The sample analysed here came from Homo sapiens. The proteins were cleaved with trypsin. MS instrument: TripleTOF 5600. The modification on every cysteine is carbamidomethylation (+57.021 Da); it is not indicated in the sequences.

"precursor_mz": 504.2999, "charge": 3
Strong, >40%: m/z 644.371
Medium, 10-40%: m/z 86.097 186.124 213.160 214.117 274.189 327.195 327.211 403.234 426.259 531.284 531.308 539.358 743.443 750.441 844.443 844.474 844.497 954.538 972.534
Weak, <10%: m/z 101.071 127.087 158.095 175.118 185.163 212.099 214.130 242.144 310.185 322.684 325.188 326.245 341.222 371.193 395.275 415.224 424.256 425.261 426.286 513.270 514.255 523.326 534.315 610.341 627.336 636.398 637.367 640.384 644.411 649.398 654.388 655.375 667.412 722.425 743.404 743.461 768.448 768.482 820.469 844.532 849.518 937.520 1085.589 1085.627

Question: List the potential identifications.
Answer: {"NVIVLQTVLQEVR": "99%"}

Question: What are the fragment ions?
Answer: 86.097 = imm(L/I), 101.071 = imm(Q), 158.095 = y1-17, 175.118 = y1, 185.163 = int. VI-28, 186.124 = a2, 213.160 = int. VI, 214.117 = b2, 274.189 = y2, 322.684 = y5^2, 326.245 = int. IVL, 371.193 = int. LQE, 403.234 = y3, 513.270 = y4-18, 514.255 = y4-17, 531.284 = y4, 534.315 = y9-18^2, 539.358 = b5, 627.336 = y5-17, 640.384 = y11-18^2, 644.371 = y5, 649.398 = y11^2, 667.412 = b6, 743.443 = y6, 750.441 = b7-18, 768.448 = b7, 844.497 = y7, 849.518 = b8-18, 954.538 = y8-18, 972.534 = y8, 1085.627 = y9

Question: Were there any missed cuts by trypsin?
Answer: There are none.